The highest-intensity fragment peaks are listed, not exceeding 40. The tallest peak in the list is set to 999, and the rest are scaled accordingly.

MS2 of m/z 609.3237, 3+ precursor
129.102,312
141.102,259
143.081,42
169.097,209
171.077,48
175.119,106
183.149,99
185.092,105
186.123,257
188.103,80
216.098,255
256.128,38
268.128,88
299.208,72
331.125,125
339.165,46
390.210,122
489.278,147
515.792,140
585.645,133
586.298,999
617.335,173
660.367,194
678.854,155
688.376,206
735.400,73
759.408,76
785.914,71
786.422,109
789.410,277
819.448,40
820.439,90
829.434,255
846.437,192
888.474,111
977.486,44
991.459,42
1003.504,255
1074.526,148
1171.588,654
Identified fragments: y(1)+ +R 175.119 | y(3)+ +SQ 390.210 | y(4)+ +V 489.278 | y(5)+ +Q 617.335 | y(6)+ +A 688.376 | y(7)+ +A 759.408 | y(8)+ +S 846.437 | y(9)+ +M 977.486 | y(10)+ +P 1074.526 | y(11)+ +P 1171.588 | y(11)++ 586.298 | y(13)++ +GK 678.854 | y(14)++ +L 735.400 | y(15)++ +T 785.914 | y(16)++ +S 829.434 | y(17)+++ +P 585.645 | b(2)+ +AP 169.097 | b(3)+ +S 256.128 | y(16)-H2O++ 820.439 | b(4)-H2O+ 339.165 | a(2)+ 141.102 | AA internal 143.081 | PS internal 185.092 | GK internal 186.123 | SQ-CO internal 188.103 | SQ internal 216.098 | LGK internal 299.208 | y(15)++ M+1 786.422
Interpretation: APSTLGKPPMSAAQVSQR 0.99
Chemical formula: C77H132N24O25S
Mass error: -1.3 ppm
Share of listed intensity explained: 75%
Cleavages seen: 15 of 17
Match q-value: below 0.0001
Protein match: DUF1190 domain-containing protein (Pden_1246, A1B1F7)
Protein positions: 170-187
Protein's organism: Paracoccus denitrificans
Precursor neutral mass: 1824.949 Da
Stretches of unproven order: G6-K7, S16-Q17

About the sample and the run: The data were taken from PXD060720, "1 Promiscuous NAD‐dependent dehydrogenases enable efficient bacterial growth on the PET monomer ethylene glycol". Taxon: Paracoccus denitrificans SD1. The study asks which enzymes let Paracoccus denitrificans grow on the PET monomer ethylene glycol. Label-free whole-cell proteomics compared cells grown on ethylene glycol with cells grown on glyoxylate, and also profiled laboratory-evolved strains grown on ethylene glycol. Cell pellets lysed in detergent with heat and sonication, reduced (TCEP), alkylated (iodoacetamide), SP3 cleanup and tryptic digest, C18 desalting; nanoLC C18 reversed-phase, Orbitrap, data-independent acquisition. Recorded for this sample: material: cells. Enzyme used for proteolysis: trypsin. Setup: Orbitrap Exploris 480, HCD.